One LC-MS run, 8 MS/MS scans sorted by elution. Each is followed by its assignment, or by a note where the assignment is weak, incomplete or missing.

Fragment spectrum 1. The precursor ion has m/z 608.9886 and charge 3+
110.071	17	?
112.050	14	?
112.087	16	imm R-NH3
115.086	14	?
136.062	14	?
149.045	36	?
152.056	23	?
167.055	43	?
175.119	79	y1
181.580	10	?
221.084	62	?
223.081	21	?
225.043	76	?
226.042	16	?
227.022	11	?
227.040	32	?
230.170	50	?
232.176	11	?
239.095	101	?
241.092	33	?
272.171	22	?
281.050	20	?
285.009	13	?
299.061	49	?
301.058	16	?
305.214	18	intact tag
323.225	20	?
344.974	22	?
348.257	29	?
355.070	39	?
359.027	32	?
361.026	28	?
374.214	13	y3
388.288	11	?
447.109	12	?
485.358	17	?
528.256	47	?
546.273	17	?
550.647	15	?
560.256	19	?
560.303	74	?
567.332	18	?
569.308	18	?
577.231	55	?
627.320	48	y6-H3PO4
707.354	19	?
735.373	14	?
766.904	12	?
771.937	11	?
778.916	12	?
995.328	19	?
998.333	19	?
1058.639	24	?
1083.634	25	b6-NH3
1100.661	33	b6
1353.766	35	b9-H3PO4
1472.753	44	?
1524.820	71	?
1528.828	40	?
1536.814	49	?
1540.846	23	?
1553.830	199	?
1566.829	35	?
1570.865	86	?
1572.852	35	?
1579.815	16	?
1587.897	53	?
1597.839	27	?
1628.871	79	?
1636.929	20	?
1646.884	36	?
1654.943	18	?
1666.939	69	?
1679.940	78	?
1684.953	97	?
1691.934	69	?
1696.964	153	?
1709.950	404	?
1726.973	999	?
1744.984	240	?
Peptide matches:
- (tmtpro)-RQNQLRPSS(ph)AQR (about even, 50%)
- (tmtpro)-RQNQLRPS(ph)SAQR (about even, 40%)
Localization is not certain.

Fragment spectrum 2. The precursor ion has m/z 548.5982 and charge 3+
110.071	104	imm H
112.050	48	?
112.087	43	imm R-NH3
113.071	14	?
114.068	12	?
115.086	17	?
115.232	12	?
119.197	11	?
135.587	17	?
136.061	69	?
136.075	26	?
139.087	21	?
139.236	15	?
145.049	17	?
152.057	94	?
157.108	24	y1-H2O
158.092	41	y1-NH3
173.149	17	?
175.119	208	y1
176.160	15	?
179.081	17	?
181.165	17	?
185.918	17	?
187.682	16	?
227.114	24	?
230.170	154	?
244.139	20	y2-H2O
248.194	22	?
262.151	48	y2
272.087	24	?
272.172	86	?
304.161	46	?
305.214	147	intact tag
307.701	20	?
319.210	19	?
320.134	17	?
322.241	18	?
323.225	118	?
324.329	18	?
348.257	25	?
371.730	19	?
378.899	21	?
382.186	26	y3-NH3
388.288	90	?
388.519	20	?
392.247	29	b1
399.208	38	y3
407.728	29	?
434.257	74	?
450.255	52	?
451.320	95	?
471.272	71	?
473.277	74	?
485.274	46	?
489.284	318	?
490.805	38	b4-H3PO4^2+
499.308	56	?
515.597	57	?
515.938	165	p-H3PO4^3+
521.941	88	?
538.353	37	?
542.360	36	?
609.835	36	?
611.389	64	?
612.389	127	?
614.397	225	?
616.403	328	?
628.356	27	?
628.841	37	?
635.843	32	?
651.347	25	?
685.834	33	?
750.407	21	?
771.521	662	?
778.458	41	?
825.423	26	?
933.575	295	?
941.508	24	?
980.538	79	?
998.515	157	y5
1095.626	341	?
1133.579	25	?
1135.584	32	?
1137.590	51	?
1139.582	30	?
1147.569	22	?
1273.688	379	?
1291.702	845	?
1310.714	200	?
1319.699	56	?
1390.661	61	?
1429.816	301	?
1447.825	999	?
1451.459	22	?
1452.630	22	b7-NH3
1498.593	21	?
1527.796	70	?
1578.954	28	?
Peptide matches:
- (tmtpro)-SS(ph)SK(tmtpro)S(ph)HSR (about even, 50%)
- (tmtpro)-SSS(ph)K(tmtpro)S(ph)HSR (less likely, 20%)
- (tmtpro)-SS(ph)S(ph)K(tmtpro)SHSR (less likely, 10%)
Localization is not certain.

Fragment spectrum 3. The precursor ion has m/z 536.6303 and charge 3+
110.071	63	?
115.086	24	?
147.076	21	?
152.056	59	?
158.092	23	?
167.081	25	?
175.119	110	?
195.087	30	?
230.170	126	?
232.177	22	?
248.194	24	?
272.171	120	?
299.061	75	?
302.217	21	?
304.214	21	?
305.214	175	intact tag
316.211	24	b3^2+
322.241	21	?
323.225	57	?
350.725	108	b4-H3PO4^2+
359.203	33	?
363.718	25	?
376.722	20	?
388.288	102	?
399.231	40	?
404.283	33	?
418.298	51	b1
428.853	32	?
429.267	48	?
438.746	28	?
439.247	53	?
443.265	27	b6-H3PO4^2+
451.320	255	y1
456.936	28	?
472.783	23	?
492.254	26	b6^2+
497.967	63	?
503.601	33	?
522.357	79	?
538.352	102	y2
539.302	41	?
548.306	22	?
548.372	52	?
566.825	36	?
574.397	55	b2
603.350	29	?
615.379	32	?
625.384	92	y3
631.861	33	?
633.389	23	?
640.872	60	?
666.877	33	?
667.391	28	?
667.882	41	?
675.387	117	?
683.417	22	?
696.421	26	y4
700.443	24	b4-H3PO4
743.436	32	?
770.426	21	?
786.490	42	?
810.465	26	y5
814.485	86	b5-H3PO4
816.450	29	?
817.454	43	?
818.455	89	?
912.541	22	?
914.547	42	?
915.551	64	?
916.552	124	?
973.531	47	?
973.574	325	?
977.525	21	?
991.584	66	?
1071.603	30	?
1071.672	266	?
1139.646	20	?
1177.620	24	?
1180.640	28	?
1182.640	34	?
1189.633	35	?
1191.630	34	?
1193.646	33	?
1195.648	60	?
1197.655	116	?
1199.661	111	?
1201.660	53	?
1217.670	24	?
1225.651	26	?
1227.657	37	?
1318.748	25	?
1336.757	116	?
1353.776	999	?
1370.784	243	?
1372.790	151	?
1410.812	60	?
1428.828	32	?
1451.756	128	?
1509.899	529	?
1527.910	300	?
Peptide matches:
- (tmtpro)-LRGS(ph)NASSK(tmtpro) (highly likely, 90%)
Modified residues: a TMTpro tag on the N-terminus, phosphorylation on S4 and a TMTpro tag on K9
Error: +0.1 ppm
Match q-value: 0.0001

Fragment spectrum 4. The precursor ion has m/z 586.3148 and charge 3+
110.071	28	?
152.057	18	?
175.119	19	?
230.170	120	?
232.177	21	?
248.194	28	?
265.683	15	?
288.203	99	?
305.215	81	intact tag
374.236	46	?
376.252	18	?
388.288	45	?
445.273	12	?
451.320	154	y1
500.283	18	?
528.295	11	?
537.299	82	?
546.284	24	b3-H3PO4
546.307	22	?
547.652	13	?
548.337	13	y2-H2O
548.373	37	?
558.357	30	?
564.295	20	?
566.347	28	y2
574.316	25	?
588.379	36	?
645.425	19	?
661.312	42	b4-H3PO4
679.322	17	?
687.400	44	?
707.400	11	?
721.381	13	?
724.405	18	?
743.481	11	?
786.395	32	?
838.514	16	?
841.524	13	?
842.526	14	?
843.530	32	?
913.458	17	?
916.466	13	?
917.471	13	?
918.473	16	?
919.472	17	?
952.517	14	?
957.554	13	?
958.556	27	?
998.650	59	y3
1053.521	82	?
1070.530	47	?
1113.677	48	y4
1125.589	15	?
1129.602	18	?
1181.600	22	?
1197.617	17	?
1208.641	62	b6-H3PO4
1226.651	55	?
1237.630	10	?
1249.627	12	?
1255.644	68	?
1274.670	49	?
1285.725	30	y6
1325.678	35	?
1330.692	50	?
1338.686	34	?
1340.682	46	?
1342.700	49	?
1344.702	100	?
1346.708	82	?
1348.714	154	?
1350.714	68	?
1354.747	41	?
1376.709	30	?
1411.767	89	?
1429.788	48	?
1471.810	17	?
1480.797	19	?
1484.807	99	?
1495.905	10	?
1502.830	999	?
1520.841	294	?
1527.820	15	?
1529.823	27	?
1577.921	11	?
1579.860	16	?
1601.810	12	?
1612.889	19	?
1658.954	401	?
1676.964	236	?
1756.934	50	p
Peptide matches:
- (tmtpro)-S(ph)GDDK(tmtpro)DK(tmtpro) (highly likely, 90%)
Modified residues: a TMTpro tag on the N-terminus, phosphorylation on S1, a TMTpro tag on K5 and a TMTpro tag on K7
Error: -0.0 ppm
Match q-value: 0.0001

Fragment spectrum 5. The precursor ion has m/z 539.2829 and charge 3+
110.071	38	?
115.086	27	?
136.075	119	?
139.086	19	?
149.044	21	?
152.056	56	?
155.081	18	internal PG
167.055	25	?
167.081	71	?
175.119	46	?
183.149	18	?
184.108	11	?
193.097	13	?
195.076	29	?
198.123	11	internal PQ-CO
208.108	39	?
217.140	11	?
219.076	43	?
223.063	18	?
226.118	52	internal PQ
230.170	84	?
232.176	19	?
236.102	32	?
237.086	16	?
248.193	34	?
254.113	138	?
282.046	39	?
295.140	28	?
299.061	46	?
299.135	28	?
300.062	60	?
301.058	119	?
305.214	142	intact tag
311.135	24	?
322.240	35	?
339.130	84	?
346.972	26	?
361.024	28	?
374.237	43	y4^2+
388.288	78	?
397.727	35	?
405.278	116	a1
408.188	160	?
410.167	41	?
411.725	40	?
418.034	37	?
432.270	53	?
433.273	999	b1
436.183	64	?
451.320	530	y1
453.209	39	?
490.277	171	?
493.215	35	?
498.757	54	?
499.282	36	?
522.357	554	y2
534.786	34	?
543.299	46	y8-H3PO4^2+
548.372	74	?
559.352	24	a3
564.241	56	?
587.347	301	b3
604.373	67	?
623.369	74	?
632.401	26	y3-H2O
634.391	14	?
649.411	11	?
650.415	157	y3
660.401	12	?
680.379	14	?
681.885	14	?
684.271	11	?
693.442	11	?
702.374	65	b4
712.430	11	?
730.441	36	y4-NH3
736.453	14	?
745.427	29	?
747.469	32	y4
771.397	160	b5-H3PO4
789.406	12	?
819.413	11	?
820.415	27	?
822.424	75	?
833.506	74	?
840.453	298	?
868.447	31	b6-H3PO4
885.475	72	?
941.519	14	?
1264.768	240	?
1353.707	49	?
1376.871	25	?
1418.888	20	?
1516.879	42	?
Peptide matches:
- (tmtpro)-QPGDS(ph)PQAK(tmtpro) (almost certain, 99%)
Modified residues: a TMTpro tag on the N-terminus, phosphorylation on S5 and a TMTpro tag on K9
Error: +0.3 ppm
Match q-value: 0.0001

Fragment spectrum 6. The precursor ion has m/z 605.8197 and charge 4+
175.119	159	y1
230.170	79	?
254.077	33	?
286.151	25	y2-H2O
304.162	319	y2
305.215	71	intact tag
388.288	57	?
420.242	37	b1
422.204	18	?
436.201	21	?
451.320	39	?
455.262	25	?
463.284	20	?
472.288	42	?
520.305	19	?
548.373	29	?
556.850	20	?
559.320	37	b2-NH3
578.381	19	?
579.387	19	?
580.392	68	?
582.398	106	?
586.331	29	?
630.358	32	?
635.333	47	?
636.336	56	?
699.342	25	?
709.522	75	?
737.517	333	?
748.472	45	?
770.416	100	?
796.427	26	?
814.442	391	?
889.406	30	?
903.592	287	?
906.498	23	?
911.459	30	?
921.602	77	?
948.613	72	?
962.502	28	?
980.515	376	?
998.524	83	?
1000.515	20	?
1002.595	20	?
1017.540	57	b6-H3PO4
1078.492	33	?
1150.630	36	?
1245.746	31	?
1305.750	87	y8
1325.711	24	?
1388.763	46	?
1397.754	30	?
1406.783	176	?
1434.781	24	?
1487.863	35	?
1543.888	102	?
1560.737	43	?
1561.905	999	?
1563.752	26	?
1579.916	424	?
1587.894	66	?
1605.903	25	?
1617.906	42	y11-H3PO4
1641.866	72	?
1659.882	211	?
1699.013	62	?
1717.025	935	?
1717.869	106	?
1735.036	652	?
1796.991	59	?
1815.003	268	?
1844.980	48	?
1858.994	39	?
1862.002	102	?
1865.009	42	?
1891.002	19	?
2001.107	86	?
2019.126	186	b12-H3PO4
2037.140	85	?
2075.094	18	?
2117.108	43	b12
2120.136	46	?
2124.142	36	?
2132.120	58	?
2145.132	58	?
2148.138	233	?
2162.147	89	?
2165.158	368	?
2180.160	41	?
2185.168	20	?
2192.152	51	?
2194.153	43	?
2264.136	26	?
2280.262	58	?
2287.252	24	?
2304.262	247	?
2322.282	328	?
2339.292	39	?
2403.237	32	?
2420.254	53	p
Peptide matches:
- (tmtpro)-DRESRS(ph)PFLK(tmtpro)PDER (more likely than not, 80%)
- (tmtpro)-DRES(ph)RSPFLK(tmtpro)PDER (less likely, 10%)
Localization is not certain.

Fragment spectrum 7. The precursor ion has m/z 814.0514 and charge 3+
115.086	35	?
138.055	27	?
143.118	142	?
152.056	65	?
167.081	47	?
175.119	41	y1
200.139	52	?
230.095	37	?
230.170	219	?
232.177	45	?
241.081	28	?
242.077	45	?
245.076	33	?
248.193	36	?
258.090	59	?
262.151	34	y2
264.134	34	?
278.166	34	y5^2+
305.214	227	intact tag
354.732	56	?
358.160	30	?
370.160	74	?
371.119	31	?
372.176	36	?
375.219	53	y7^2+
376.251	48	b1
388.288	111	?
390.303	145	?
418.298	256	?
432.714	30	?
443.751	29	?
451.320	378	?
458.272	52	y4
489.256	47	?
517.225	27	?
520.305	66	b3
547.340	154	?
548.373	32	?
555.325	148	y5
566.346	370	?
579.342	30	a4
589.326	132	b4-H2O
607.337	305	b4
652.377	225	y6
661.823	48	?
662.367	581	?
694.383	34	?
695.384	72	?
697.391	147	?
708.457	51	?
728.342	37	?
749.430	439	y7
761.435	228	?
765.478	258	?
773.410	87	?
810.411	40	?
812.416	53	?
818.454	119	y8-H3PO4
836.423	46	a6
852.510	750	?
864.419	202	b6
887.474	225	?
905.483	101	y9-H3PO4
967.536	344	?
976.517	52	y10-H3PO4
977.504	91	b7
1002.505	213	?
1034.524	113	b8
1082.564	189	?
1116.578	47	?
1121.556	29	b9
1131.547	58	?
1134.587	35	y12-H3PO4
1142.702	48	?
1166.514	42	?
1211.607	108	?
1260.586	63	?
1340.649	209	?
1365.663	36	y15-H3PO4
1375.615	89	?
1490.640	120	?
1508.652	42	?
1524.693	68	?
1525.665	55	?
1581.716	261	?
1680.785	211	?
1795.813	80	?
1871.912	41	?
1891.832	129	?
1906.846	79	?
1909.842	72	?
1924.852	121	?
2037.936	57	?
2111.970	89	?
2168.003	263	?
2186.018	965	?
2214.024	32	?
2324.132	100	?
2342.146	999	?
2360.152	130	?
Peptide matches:
- (tmtpro)-AGSSPC(cam)LGSSSAASS(ph)PPPPVSR (highly likely, 90%)
- (tmtpro)-AGSSPC(cam)LGSSSAAS(ph)SPPPPVSR (less likely, 5%)
Localization is not certain.
Modified residues: a TMTpro tag on the N-terminus, carbamidomethylation on C6 and phosphorylation on S15
Error: -4.2 ppm

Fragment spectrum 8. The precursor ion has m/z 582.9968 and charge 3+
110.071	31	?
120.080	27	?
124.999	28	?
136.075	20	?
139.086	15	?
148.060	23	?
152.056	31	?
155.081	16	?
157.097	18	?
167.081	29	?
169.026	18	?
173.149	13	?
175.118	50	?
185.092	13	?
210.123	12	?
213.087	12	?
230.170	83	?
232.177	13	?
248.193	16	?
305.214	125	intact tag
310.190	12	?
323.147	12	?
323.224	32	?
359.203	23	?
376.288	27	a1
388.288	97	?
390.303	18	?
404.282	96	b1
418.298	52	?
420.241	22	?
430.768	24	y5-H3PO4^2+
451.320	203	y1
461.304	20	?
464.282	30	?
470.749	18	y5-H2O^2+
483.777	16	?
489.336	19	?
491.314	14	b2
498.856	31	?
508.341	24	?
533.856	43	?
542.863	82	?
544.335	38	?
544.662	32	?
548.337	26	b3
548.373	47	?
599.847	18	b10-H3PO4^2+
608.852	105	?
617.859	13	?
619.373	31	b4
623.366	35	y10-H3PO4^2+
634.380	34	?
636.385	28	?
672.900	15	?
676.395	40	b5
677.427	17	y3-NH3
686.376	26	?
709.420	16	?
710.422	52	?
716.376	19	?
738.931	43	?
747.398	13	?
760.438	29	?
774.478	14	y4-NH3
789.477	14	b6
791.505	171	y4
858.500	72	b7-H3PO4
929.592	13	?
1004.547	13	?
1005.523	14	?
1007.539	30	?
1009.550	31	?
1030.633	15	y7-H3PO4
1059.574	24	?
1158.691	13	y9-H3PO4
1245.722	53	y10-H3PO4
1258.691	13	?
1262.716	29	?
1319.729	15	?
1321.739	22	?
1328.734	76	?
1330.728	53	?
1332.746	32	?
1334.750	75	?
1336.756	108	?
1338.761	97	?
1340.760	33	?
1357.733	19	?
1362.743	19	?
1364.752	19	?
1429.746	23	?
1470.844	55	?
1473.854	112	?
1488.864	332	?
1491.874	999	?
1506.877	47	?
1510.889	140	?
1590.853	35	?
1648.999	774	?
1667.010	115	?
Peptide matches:
- (tmtpro)-VSGAGLS(ph)PSRK(tmtpro) (almost certain, 99%)
Modified residues: a TMTpro tag on the N-terminus, phosphorylation on S7 and a TMTpro tag on K11
Error: -0.0 ppm

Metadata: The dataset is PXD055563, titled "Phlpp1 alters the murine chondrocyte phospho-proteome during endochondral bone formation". Taxonomy: Mus musculus. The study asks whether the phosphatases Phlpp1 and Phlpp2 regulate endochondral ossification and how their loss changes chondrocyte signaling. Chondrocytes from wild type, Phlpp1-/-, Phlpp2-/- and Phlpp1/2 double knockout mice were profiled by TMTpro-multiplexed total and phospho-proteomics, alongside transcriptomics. Conditions of this sample: material: chondrocytes; extract: phosphopeptide enriched (Fe-NTA); fraction: 05. The digest was prepared with trypsin. The mass spectrometer was Orbitrap Fusion Lumos.